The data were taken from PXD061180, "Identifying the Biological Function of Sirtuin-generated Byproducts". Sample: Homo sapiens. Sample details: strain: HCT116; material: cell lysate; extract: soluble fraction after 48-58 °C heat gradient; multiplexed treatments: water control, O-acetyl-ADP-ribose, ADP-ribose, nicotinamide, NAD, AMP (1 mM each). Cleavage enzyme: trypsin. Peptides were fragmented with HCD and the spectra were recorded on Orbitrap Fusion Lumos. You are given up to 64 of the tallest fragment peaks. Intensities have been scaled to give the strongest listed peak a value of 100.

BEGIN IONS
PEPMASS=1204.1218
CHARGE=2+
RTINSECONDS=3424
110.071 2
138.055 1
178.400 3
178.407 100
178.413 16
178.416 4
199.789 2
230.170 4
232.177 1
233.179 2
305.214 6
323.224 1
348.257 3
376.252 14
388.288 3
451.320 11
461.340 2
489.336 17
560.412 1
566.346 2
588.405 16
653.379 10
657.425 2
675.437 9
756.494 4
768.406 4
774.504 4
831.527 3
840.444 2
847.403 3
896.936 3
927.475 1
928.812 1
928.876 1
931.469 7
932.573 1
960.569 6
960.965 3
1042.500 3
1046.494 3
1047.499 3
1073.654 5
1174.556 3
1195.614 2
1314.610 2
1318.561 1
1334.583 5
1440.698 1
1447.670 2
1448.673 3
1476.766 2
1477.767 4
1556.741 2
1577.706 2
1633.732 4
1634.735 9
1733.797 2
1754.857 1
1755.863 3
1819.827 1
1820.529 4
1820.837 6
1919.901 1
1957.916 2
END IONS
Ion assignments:
305.214	tag ion
348.257	a1
376.252	b1
451.320	y1
461.340	a2
489.336	b2
560.412	a3
566.346	y2
588.405	b3
653.379	y3
657.425	b4-H2O
675.437	b4
756.494	b5-H2O
768.406	y4
774.504	b5
831.527	b6
931.469	y5
932.573	a7
960.569	b7
1046.494	y6
1047.499	y6 isotope
1073.654	b8
1174.556	y7
1195.614	precursor-NH3 2+
1334.583	y8
1447.670	y9
1448.673	y9 isotope
1476.766	b11
1633.732	y11
1754.857	b13
1819.827	y13
Possible identities:
- (tmtpro)-ALVSVGEIC(cam)QDYDSDK(tmtpro)	0.99
Mods: a TMTpro tag on the N-terminus, carbamidomethylation on C9 and a TMTpro tag on K16
Formula: C91[13C]14H169N21[15N]4O36S
Error: +2.4 ppm
Bonds covered: 15 of 15
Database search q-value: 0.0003
Protein match: Copine-7 (CPNE7, Q9UBL6)
Precursor neutral mass: 2406.229 Da